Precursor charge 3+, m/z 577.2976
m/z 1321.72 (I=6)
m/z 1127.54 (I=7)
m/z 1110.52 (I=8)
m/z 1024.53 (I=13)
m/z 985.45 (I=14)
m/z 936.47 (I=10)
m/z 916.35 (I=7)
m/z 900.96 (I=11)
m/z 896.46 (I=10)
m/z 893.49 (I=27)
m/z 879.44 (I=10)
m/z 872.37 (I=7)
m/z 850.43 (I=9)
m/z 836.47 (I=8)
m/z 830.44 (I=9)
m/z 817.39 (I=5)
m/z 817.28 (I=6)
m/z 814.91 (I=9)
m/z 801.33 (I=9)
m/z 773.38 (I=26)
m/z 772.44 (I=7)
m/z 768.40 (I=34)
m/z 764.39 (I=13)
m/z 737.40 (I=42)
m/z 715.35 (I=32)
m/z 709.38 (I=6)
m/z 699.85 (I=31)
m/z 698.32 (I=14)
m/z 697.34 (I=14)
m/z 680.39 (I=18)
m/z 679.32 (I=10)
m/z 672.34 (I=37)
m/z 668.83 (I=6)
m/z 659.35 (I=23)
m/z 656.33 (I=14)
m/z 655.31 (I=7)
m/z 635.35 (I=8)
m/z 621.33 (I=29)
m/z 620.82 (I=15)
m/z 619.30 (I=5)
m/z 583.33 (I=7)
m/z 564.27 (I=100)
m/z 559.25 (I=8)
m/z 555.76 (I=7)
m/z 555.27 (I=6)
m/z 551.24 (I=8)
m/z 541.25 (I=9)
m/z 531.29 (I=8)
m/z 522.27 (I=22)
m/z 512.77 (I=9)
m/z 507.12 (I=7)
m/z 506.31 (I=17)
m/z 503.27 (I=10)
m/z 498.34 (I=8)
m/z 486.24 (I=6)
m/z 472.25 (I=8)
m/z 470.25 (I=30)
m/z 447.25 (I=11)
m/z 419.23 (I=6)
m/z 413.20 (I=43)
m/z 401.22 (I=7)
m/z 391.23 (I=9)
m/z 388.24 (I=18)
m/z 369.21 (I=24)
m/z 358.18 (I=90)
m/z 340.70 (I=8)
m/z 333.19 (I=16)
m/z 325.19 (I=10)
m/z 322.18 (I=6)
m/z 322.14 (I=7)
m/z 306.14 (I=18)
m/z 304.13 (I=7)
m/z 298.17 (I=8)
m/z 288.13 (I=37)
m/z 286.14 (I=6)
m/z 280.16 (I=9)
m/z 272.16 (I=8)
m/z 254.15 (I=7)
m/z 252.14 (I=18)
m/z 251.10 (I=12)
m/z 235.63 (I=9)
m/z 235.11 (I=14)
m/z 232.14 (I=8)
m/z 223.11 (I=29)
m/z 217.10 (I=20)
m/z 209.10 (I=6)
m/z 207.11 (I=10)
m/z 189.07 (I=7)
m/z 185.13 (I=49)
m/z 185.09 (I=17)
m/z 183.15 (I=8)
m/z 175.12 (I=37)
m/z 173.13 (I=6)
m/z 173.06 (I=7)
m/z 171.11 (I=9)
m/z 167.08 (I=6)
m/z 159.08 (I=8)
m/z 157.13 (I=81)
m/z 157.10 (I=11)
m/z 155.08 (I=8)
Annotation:
ion	m/z
y1 +R	175.12
y2 +G	232.14
y3 +R	388.24
y4 +D	503.27
y4²⁺	252.14
y6 +PD	715.35
y6²⁺	358.18
y10	1127.54
y10²⁺	564.27
y11²⁺ +I	620.82
y12²⁺ +A	656.33
y13²⁺ +S	699.85
y14²⁺ +F	773.38
b2 +AL	185.13
y4-NH3	486.24
y6-H2O	697.34
y6-NH3	698.32
y10-NH3	1110.52
y10-H2O²⁺	555.27
y10-NH3²⁺	555.76
b4-H2O	401.22
b5-H2O	472.25
a2	157.13
SAI-H2O internal	254.15
SAI internal	272.16
IPS-H2O internal	280.16
FSA-H2O internal	288.13
IPS internal	298.17
FSA internal	306.14
PSLD internal	413.20
Call: ALFSAIPSLDPDDRGR (99%)
Chemical formula: C75H120N22O25
Explained intensity: 46%
Backbone bonds with an ion: 10 of 15
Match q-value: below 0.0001
Protein's organism: Ruegeria pomeroyi
Precursor neutral mass: 1728.871 Da

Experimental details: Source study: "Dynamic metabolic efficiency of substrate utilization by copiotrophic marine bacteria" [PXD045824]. The study's record names Alteromonas macleodii and Ruegeria pomeroyi DSS-3. Sample details: strain: DSS-3; material: cells; medium: acetate. Cleavage enzyme: trypsin. Spectra from Orbitrap Fusion.